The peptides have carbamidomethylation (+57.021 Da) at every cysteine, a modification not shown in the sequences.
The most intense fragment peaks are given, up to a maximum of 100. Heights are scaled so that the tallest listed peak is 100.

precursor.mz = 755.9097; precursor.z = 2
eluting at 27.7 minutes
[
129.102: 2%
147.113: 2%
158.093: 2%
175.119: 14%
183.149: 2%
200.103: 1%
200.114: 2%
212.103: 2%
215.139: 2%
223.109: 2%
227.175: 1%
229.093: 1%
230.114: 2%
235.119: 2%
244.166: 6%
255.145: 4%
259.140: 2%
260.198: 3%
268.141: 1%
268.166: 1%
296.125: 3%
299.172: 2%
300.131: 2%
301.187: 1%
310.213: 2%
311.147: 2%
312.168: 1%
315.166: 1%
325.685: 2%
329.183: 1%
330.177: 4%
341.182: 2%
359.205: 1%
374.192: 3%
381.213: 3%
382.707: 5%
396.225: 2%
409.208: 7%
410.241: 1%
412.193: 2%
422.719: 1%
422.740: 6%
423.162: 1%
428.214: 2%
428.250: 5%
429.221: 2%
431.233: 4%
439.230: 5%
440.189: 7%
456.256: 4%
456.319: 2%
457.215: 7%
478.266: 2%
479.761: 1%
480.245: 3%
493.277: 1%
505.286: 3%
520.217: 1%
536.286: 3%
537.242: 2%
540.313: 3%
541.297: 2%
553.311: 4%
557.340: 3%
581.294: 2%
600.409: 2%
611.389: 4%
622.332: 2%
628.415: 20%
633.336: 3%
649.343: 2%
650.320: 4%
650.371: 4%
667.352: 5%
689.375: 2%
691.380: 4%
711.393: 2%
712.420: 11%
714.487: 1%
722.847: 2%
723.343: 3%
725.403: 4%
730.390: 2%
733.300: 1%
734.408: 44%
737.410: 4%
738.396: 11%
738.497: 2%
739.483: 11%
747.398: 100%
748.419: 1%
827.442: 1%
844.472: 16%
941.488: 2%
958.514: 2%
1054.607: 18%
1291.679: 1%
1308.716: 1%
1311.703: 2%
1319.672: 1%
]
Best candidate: (carb)-RQEPLPPPPPPSR
Probability correct: 0.99
Next best: none close
Formula: C67H107N21O19
Calculated monoisotopic mass: 1509.8052 Da
Mass error: -0.2 ppm
Protein's organism: Homo sapiens
Annotation:
175.119  y1
359.205  y3
456.256  y4
553.311  y5
650.371  y6
325.685  y6(2+)
844.472  y8
422.740  y8(2+)
1054.607  y10
1311.703  y12
200.114  b1
457.215  b3
667.352  b5
382.707  b6(2+)
431.233  b7(2+)
958.514  b8
479.761  b8(2+)
158.093  y1-NH3
439.230  y4-NH3
536.286  y5-NH3
633.336  y6-NH3
730.390  y7-NH3
827.442  y8-NH3
311.147  b2-NH3
440.189  b3-NH3
537.242  b4-NH3
649.343  b5-H2O
650.320  b5-NH3
374.192  b6-NH3(2+)
422.719  b7-NH3(2+)
941.488  b8-NH3
1319.672  b12-NH3
429.221  a3
747.398  prec-NH3(2+)

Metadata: Source organism: Homo sapiens. Conditions of this sample: clinical group: histologically normal; time: adult; material: CD4+ T cells; extract: basic reversed-phase peptide fractionation; method: basic reversed-phase fractionation, LTQ Orbitrap Elite; fraction: 21. Cleavage enzyme: trypsin. Fragmentation = HCD.